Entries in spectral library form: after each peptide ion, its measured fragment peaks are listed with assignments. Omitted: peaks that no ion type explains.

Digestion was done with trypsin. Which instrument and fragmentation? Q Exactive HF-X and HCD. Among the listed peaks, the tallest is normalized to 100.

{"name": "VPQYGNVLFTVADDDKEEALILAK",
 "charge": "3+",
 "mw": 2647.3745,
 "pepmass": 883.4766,
 "peak_list": [[101.073, 18, "immonium Q"], [120.082, 14, "immonium F"], [129.104, 17, "y1-H2O"], [147.115, 23, "y1"], [169.136, 24, "a2"], [197.131, 20, "b2"], [218.153, 27, "y2"], [226.121, 50, "int(PQ)"], [325.190, 14, "b3"], [331.238, 28, "y3"], [389.186, 17, "int(PQY)"], [488.260, 9, "b4"], [565.335, 9, "y10++"], [659.320, 14, "b6"], [715.882, 11, "y13++"], [758.385, 10, "b7"], [815.941, 10, "y15++"], [850.455, 100, "y23+++"], [871.482, 10, "b8"], [886.535, 11, "y8"], [889.475, 20, "y16++"], [946.018, 22, "y17++"], [1081.087, 30, "y20++"], [1162.624, 47, "y21++"], [1218.138, 11, "y22-NH3++"], [1226.656, 12, "y22++"], [1359.714, 10, "y12"], [1430.754, 17, "y13"]]}
Conf.: 99%

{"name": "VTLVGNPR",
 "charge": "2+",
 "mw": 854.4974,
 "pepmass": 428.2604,
 "peak_list": [[173.131, 46, "a2"], [175.121, 21, "y1"], [183.115, 18, "b2-H2O"], [201.126, 35, "b2"], [255.148, 16, "y2-NH3"], [296.201, 26, "b3-H2O"], [443.242, 77, "y4"], [542.311, 92, "y5"], [655.397, 100, "y6"], [756.445, 26, "y7"]]}
Conf.: 99%

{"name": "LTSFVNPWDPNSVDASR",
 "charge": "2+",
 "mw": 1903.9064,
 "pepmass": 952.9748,
 "peak_list": [[175.121, 22, "y1"], [215.142, 12, "b2"], [284.166, 17, "b3-H2O"], [333.192, 18, "y3"], [361.191, 11, "int(FVN)"], [431.237, 14, "b4-H2O"], [435.229, 11, "int(TSFV)"], [448.219, 13, "y4"], [622.296, 11, "y11++"], [845.422, 100, "y8"], [960.447, 18, "y9"], [1243.586, 80, "y11"], [1357.635, 33, "y12"]]}
Conf.: 99%

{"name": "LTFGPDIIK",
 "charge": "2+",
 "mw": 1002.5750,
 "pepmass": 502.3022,
 "peak_list": [[120.082, 70, "immonium F"], [129.104, 9, "y1-H2O"], [130.088, 7, "y1-NH3"], [147.115, 16, "y1"], [187.146, 79, "a2"], [197.131, 13, "b2-H2O"], [205.100, 5, "int(FG)"], [213.089, 6, "int(PD)"], [215.142, 45, "b2"], [260.200, 11, "y2"], [270.111, 8, "int(GPD)"], [326.175, 8, "int(PDI)"], [373.285, 9, "y3"], [383.197, 8, "int(GPDI)"], [395.234, 6, "y7++"], [417.184, 7, "int(FGPD)"], [585.369, 23, "y5"], [642.390, 61, "y6"], [789.460, 100, "y7"], [890.508, 33, "y8"]]}
Conf.: 99%